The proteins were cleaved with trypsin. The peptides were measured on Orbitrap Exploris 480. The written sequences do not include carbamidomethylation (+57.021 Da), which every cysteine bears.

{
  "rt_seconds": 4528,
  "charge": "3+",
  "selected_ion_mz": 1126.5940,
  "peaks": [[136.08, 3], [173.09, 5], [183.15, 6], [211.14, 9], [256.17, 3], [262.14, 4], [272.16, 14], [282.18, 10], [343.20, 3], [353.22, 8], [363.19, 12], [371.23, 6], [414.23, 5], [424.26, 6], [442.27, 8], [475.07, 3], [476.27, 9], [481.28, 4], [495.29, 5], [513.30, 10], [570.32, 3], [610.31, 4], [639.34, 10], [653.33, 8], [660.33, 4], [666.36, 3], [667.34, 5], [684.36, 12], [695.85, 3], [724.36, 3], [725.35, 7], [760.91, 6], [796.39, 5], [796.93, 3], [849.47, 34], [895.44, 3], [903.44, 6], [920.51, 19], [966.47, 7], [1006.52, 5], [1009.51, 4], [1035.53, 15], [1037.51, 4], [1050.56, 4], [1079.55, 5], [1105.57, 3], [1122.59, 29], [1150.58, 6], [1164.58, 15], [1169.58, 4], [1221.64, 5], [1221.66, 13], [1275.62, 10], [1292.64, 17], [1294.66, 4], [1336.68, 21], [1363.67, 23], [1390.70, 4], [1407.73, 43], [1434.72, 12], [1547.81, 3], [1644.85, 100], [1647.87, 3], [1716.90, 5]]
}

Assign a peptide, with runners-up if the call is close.
1) TAVVAAGNPNNLVDALAAAPLAAQEDAPIYLTDK, 0.99

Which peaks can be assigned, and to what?
136.08 = immonium Y, 173.09 = b2, 183.15 = internal-PL-CO, 211.14 = internal-PL, 256.17 = internal-ALA, 262.14 = y2, 272.16 = b3, 282.18 = internal-APL, 353.22 = b4-H2O, 363.19 = y3, 371.23 = b4, 424.26 = b5-H2O, 442.27 = b5, 476.27 = y4, 481.28 = internal-PLAAQ, 495.29 = b6-H2O, 513.30 = b6, 570.32 = b7, 639.34 = y5, 653.33 = internal-PNNLVD, 666.36 = b8-H2O, 667.34 = b8-NH3, 684.36 = b8, 849.47 = y7, 920.51 = y8, 1009.51 = b11, 1035.53 = y9, 1105.57 = b12-NH3, 1122.59 = b12, 1164.58 = y10, 1221.66 = b13, 1275.62 = y11-NH3, 1292.64 = y11, 1336.68 = b14, 1363.67 = y12, 1390.70 = b15-NH3, 1407.73 = b15, 1434.72 = y13, 1547.81 = y14, 1644.85 = y15, 1716.90 = b19-NH3

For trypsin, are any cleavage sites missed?
Missed sites: 0.